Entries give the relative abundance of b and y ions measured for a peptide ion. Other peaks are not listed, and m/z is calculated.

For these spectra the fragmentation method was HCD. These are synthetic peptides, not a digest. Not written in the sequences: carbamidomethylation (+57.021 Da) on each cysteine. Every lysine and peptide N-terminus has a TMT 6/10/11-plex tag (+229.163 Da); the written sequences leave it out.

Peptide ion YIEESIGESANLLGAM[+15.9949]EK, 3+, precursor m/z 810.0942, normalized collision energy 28
326.681=79(y3^2) 376.276=371(y1) 390.710=56(y5^2) 447.252=191(y6^2) 505.318=236(y2)
506.318=56(b2) 652.354=236(y3) 723.391=180(y4) 780.412=1000(y5) 851.435=247(b5)
893.496=371(y6) 964.519=348(b6) 1021.540=101(b7) 1120.623=79(y8) 1150.583=191(b8)
1308.652=67(b10) 1422.695=112(b11)

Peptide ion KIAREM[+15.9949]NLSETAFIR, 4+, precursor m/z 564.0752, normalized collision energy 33
175.119=857(y1) 288.203=286(y2) 294.218=143(b1^2) 435.271=286(y3) 477.623=286(b8^3)
506.309=428(y4) 506.634=143(b9^3) 549.648=428(b10^3) 583.331=286(b11^3) 607.010=286(b12^3)
607.356=1000(y5) 736.399=428(y6) 823.431=571(y7) 910.011=143(b12^2)

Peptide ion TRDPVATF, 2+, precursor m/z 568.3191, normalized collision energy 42
166.086=1000(y1) 267.134=781(y2) 331.218=98(b1) 350.203=293(b4^2) 399.737=854(b5^2)
435.256=707(b6^2) 485.780=268(b7^2) 487.319=171(b2) 534.292=146(y5) 602.346=585(b3)
699.399=98(b4) 798.467=317(b5) 805.420=49(y7) 869.504=195(b6)

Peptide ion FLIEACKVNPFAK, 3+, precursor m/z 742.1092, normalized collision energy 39
346.221=20(y4^2) 376.276=510(y1) 377.239=920(b1) 447.313=450(y2) 490.323=870(b2)
594.381=230(y3) 603.407=440(b3) 631.405=30(y7^2) 660.891=280(b7^2) 691.434=1000(y4)
710.425=120(b8^2) 711.421=90(y8^2) 732.449=510(b4) 746.939=80(y9^2) 767.447=260(b9^2)
803.486=290(b5) 805.477=370(y5) 811.460=50(y10^2) 868.003=90(y11^2) 889.507=60(b11^2)
904.545=150(y6) 924.544=70(y12^2) 925.026=60(b12^2) 963.517=160(b6) 1320.775=50(b7)
1533.886=30(b9)

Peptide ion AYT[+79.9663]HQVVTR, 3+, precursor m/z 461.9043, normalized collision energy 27
175.119=170(y1) 188.121=20(y3^2) 276.167=170(y2) 301.207=90(b1) 301.685=110(y5^2)
370.214=160(y6^2) 375.235=620(y3) 391.675=170(b4^2) 455.705=190(b5^2) 464.271=140(b2)
474.303=1000(y4) 505.239=50(b6^2) 602.362=490(y5)

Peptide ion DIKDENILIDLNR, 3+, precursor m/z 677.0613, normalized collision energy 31
175.119=167(y1) 402.246=417(y3) 465.787=417(b4^2) 530.308=83(b5^2) 587.329=250(b6^2)
630.357=83(y5) 643.871=417(b7^2) 700.414=333(b8^2) 743.441=83(y6) 756.956=167(b9^2)
814.469=1000(b10^2) 842.993=167(y12^2) 928.032=167(b12^2) 1099.611=167(y9)

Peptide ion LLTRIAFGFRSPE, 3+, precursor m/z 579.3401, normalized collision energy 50
148.060=70(y1) 245.113=1000(y2) 332.145=120(y3) 343.254=970(b1) 357.247=170(b4^2)
449.308=110(b6^2) 456.338=660(b2) 488.246=50(y4) 522.842=50(b7^2) 551.353=250(b8^2)
557.386=270(b3) 624.887=90(b9^2) 635.315=30(y5) 692.336=200(y6) 713.487=30(b4)
839.405=140(y7) 910.442=160(y8) 1023.526=70(y9) 1101.698=30(b8)

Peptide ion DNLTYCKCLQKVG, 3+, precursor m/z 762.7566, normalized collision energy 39
345.197=1000(b1) 459.240=720(b2) 532.366=390(y3) 572.324=400(b3) 645.902=50(y7^2)
660.424=270(y4) 673.372=360(b4) 677.365=120(b7^2) 725.917=100(y8^2) 757.381=300(b8^2)
773.508=200(y5) 807.449=150(y9^2) 813.923=120(b9^2) 836.435=170(b5) 857.973=80(y10^2)
877.952=160(b10^2) 933.539=180(y6) 971.536=140(y12^2) 996.466=110(b6)

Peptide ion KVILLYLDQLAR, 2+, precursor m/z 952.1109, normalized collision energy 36
175.119=300(y1) 246.156=30(y2) 359.240=30(y3) 487.299=1000(y4) 587.428=400(b1)
594.910=220(b6^2) 602.326=50(y5) 651.452=100(b7^2) 686.497=190(b2) 708.965=340(b8^2)
715.410=40(y6) 772.994=250(b9^2) 799.581=220(b3) 829.536=90(b10^2) 865.055=70(b11^2)
878.473=110(y7) 912.665=230(b4) 991.557=100(y8) 1025.749=230(b5) 1104.641=170(y9)
1188.812=140(b6) 1217.725=200(y10) 1301.896=70(b7) 1316.794=310(y11) 1416.923=400(b8)
1544.982=30(b9) 1658.066=20(b10) 1729.103=50(b11)

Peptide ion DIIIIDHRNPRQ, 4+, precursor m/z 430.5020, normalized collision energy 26
269.816=20(y6^3) 345.197=150(b1) 345.853=30(y8^3) 383.548=40(y9^3) 400.230=20(y3)
404.220=640(y6^2) 458.281=730(b2) 461.734=200(y7^2) 514.273=20(y4) 518.276=740(y8^2)
571.365=540(b3) 574.818=1000(y9^2) 631.360=40(y10^2) 684.449=90(b4)

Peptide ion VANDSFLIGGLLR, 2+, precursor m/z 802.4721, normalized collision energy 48
175.119=1000(y1) 288.203=110(y2) 329.239=640(b1) 400.276=240(b2) 401.287=70(y3)
458.309=90(y4) 488.303=20(y9^2) 514.319=140(b3) 515.330=200(y5) 628.414=70(y6)
629.346=590(b4) 716.378=510(b5) 741.498=70(y7) 863.446=390(b6) 888.567=40(y8)
975.599=300(y9) 1090.625=30(y10) 1203.657=20(b10) 1204.668=30(y11) 1275.706=60(y12)

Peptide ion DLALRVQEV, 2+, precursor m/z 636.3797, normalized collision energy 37
118.086=140(y1) 247.129=40(y2) 345.197=820(b1) 375.187=70(y3) 399.755=510(b5^2)
449.290=70(b6^2) 458.281=340(b2) 513.319=270(b7^2) 529.318=1000(b3) 577.840=430(b8^2)
630.357=80(y5) 642.402=390(b4) 743.441=90(y6) 798.503=40(b5) 814.478=200(y7)
897.572=30(b6) 927.562=590(y8)

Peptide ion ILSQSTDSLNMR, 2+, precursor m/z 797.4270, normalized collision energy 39
175.119=450(y1) 306.159=130(y2) 343.254=1000(b1) 420.202=70(y3) 456.338=430(b2)
533.286=50(y4) 543.370=210(b3) 620.318=990(y5) 671.429=170(b4) 735.345=50(y6)
758.461=100(b5) 836.393=40(y7) 859.509=30(b6) 923.425=90(y8) 974.536=220(b7)
1051.484=50(y9) 1061.568=100(b8) 1138.516=180(y10) 1174.652=20(b9) 1251.600=200(y11)
1288.695=30(b10) 1419.735=50(b11)

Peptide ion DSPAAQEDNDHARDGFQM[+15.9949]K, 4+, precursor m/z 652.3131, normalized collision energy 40
345.197=140(b1) 376.276=170(y1) 432.229=600(b2) 445.566=10(y9^3) 523.311=50(y2)
529.282=50(b3) 563.797=20(y7^2) 599.316=110(y8^2) 600.319=1000(b4) 651.370=20(y3)
667.845=100(y9^2) 671.356=440(b5) 695.314=10(b17^3) 725.359=20(y10^2) 782.380=30(y11^2)
799.415=130(b6) 839.894=30(y12^2) 876.393=10(b14^2) 904.415=20(y13^2) 904.904=30(b15^2)
928.457=80(b7) 978.438=10(b16^2) 1042.467=20(b17^2) 1043.484=50(b8) 1272.554=30(b10)